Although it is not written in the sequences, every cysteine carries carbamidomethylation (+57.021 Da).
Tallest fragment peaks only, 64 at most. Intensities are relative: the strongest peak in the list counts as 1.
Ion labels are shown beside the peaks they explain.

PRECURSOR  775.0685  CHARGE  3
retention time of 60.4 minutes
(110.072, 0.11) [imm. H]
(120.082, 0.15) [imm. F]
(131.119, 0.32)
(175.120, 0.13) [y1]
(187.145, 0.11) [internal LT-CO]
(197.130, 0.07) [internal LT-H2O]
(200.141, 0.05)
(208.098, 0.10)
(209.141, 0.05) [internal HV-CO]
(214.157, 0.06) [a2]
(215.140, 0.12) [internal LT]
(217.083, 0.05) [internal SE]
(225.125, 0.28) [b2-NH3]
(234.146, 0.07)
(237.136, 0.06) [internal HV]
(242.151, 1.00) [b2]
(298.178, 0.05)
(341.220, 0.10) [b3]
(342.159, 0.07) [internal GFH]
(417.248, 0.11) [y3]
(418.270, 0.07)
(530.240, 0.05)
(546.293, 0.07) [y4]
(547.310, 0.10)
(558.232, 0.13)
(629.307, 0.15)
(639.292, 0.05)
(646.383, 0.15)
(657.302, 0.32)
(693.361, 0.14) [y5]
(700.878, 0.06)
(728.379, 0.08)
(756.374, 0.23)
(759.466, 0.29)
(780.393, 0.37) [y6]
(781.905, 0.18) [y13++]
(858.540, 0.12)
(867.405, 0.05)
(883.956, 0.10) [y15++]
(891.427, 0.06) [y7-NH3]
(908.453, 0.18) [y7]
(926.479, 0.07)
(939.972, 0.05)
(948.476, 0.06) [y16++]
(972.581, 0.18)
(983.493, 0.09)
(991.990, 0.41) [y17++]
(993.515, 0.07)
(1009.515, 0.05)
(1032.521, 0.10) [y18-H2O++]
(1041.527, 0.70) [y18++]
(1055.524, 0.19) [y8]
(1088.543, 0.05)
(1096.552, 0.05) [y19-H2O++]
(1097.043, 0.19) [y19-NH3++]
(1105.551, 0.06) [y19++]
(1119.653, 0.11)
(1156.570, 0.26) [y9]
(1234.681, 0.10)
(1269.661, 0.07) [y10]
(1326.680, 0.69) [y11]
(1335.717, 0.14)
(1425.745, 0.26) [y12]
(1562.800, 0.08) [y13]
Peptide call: IQVSEGFHVGLTFQSFEIER
Estimated confidence: confident, 99%
Theoretical neutral mass: 2322.1644 Da
Precursor error: +8.3 ppm
Protein's organism: Homo sapiens

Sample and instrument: Sampled organism(s): Homo sapiens. The peptides come from proteins digested with trypsin. The peptide ions were fragmented by HCD.